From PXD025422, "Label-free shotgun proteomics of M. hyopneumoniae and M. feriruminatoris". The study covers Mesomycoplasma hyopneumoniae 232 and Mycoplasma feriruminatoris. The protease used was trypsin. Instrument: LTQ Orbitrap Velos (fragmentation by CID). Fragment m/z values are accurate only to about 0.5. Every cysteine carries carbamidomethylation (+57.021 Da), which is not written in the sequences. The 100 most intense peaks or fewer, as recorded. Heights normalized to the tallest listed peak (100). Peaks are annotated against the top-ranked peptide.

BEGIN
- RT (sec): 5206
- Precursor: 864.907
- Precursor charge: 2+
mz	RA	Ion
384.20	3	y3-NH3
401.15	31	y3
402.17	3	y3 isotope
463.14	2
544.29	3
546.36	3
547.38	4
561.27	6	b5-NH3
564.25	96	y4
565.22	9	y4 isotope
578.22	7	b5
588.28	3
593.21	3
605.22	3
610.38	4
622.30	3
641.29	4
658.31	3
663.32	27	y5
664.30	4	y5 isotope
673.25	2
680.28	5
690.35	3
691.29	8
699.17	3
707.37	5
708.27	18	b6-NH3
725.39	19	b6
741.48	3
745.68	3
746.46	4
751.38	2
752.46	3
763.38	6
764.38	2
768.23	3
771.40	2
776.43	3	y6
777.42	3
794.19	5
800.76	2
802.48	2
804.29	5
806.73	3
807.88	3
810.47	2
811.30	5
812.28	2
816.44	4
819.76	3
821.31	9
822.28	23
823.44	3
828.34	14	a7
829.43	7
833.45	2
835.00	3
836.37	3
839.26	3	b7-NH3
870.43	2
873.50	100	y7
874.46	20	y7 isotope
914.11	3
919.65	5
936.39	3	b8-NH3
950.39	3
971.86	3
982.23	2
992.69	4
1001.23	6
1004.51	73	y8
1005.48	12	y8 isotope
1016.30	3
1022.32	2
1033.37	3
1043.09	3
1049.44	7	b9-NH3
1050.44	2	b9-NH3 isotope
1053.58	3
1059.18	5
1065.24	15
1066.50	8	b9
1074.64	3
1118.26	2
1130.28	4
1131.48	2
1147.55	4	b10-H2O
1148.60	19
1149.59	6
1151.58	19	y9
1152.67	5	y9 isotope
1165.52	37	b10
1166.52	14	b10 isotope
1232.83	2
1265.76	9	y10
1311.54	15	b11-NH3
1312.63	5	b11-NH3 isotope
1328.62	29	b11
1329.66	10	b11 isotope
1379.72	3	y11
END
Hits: {"DYANNFMPIVYPER": 0.99}
Molecular formula: C79H113N19O23S | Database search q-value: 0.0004 | Observed mass: 1727.799 Da | Residues the ladder does not order: D1-A3, P12-R14